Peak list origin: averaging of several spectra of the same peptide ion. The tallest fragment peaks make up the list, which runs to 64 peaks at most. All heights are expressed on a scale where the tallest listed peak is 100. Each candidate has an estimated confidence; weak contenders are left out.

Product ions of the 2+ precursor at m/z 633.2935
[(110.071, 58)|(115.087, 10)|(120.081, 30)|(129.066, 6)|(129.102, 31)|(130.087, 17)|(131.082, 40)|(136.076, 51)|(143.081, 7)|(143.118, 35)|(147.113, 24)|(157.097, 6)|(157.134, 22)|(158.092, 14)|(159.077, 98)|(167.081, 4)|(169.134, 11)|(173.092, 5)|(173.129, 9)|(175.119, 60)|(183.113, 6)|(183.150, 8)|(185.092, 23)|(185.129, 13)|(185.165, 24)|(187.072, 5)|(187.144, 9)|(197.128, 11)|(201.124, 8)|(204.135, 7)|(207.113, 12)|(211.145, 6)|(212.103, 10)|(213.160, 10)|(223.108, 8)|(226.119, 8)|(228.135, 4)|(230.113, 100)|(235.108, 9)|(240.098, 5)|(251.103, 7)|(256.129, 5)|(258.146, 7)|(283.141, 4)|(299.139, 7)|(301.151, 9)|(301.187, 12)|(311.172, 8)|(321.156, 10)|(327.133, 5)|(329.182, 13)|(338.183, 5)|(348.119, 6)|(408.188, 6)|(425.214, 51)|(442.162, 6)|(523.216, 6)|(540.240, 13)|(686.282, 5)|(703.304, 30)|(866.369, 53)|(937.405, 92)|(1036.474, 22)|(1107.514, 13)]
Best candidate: SAAVAYYDSYR
Confidence: 99%
Alternative assignments: none found
Elemental formula: C57H80N14O19; Cleavages seen: 9 of 10; Protein: 6-phosphogluconate dehydrogenase, decarboxylating (gnd, P00350); Protein's organism: Escherichia coli
Marked peaks: 175.119 y1, 338.183 y2, 425.214 y3, 540.240 y4, 703.304 y5, 866.369 y6, 937.405 y7, 1036.474 y8, 1107.514 y9, 159.077 b2, 230.113 b3, 329.182 b4, 158.092 y1-NH3, 321.156 y2-NH3, 408.188 y3-NH3, 523.216 y4-NH3, 686.282 y5-NH3, 212.103 b3-H2O, 311.172 b4-H2O, 131.082 a2, 301.187 a4, 115.087 internal AA-CO, 143.081 internal AA, 207.113 internal AY-CO, 223.108 internal SY-CO, 235.108 internal AY, 251.103 internal SY, 299.139 internal YY-CO, 327.133 internal YY, 442.162 internal YYD, 136.076 imm(Y)

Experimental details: Organism(s): Escherichia coli. The fragmentation method was HCD.